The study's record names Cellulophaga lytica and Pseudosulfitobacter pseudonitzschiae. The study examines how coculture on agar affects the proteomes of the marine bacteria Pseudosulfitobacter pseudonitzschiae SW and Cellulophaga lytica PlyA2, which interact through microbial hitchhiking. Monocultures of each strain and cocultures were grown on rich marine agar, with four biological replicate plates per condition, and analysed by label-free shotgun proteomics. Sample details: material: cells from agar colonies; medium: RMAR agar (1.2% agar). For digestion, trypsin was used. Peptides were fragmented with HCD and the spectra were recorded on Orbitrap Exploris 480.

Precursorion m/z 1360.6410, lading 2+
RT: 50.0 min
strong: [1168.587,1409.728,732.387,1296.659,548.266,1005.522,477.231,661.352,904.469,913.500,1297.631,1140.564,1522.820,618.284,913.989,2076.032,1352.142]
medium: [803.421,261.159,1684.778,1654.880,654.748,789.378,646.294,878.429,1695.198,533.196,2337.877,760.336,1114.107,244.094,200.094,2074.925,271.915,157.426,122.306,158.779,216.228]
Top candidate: MNETGINSGYMILQYTTAALASENK (good, 90%)
Mods: none; Elemental formula: C116H186N30O41S2; Precursor error: -5.8 ppm; Bond coverage: 15 of 24; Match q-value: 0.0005; Protein match: Histidine ammonia-lyase (Celly_0853, F0RCZ8); Organism: Cellulophaga lytica; Specificity: one end was not made by the enzyme
Identified fragments:
244.094	NE internal
261.159	y2
477.231	y4
533.196	b5
548.266	y5
646.294	b6
661.352	y6
732.387	y7
760.336	b7
803.421	y8
904.469	y9
1005.522	y10
1168.587	y11
1296.659	y12
1352.142	parent-NH3++
1409.728	y13
1522.820	y14